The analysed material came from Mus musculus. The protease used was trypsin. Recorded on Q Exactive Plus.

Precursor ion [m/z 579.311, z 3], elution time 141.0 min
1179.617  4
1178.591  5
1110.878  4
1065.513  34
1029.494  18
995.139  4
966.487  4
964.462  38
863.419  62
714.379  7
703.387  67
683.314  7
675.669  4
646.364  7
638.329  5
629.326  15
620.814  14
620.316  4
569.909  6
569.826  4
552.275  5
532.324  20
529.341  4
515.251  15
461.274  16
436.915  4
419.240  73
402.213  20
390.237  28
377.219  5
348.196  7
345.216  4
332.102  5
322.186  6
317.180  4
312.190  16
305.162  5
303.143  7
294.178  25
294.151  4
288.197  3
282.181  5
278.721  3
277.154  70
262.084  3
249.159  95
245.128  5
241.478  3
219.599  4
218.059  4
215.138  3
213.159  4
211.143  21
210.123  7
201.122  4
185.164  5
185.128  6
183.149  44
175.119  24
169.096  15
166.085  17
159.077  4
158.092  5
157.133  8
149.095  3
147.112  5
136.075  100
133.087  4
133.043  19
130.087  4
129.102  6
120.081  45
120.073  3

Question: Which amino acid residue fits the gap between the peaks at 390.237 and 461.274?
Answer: Here the gap is 71.037, a match for alanine (A) with its residue mass of 71.037.

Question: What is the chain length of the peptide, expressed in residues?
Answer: 15 residues in total.

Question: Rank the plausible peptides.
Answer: LYLAPLTTC(cam)GNLPFR
Match confidence: 0.99

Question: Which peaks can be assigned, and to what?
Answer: 175.119 is y1; 322.186 is y2; 419.240 is y3; 210.123 is y3++; 532.324 is y4; 646.364 is y5; 703.387 is y6; 863.419 is y7; 964.462 is y8; 1065.513 is y9; 1178.591 is y10; 638.329 is y11++; 277.154 is b2; 390.237 is b3; 461.274 is b4; 158.092 is y1-NH3; 305.162 is y2-NH3; 402.213 is y3-NH3; 629.326 is y11-H2O++; 249.159 is a2; 157.133 is int. LA-CO; 169.096 is int. AP; 183.149 is int. PL-CO; 185.128 is int. LA; 211.143 is int. PL; 215.138 is int. LT; 218.059 is int. C(cam)G; 245.128 is int. PF; 262.084 is int. TC(cam); 282.181 is int. LAP; 294.178 is int. PLT-H2O; 312.190 is int. PLT; 332.102 is int. C(cam)GN; 120.081 is immonium F; 133.043 is immonium C(cam); 136.075 is immonium Y

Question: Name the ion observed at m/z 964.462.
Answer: The peak at m/z 964.462 is y8: the last 8 residues (TCGNLPFR), charge 1+.